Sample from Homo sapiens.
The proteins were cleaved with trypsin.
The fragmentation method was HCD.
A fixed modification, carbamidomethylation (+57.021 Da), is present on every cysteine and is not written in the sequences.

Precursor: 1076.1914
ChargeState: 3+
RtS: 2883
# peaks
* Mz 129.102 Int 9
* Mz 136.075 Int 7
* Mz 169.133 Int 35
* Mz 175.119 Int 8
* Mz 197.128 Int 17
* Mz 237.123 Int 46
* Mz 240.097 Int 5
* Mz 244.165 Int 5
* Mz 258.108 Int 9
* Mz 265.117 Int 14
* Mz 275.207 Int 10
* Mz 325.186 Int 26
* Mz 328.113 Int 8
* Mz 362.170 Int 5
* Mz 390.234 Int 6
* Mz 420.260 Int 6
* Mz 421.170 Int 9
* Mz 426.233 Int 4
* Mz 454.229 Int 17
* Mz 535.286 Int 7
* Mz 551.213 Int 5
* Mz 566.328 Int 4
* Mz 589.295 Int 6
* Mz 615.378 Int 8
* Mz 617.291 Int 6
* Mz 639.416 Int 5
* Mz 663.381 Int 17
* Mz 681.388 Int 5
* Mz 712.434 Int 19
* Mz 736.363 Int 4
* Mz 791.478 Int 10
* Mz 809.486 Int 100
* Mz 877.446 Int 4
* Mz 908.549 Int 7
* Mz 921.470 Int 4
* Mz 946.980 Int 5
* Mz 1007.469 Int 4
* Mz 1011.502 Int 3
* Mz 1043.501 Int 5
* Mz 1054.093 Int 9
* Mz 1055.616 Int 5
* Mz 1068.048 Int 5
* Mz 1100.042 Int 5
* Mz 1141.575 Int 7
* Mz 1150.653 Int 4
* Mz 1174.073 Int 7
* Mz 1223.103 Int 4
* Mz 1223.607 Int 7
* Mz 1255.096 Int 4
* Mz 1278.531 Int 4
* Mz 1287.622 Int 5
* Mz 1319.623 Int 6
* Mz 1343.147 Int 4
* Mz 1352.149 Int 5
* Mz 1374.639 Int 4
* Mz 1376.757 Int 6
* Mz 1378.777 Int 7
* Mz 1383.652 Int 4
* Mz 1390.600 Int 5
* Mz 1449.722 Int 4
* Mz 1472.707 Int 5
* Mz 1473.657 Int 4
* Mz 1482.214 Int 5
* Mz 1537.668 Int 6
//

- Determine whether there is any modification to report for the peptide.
  Yes, report oxidation on M15.

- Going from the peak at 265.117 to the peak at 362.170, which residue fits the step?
  The step is 97.053; proline (P) has residue mass 97.053 and matches it.

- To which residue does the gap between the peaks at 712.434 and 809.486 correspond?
  It works out to 97.052, which fits proline (P) (residue mass 97.053).

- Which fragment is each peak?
  129.102 [y1-18], 136.075 [imm(Y)], 169.133 [internal PV-28], 197.128 [internal PV], 237.123 [a2], 240.097 [internal QE-18], 258.108 [internal QE], 265.117 [b2], 275.207 [y2], 325.186 [internal PVQ], 362.170 [b3], 390.234 [y3], 420.260 [internal PPPK], 421.170 [internal QEY], 454.229 [internal PVQE], 535.286 [internal PPPKD], 566.328 [internal PPKDK], 589.295 [b5], 615.378 [y5], 617.291 [internal PVQEY], 663.381 [internal PPPKDK], 712.434 [y6], 791.478 [y7-18], 809.486 [y7], 908.549 [y8], 921.470 [y15(2+)], 1011.502 [y17-64(2+)], 1043.501 [y17(2+)], 1055.616 [y9], 1068.048 [y18-64(2+)], 1100.042 [y18(2+)], 1255.096 [y20(2+)], 1319.623 [y21(2+)], 1374.639 [y22-18(2+)], 1376.757 [y12-64], 1383.652 [y22(2+)], 1472.707 [y24-18(2+)]

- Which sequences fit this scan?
  TYPVQEYFLEDCIQM(ox)THFVPPPKDKK, probability 99%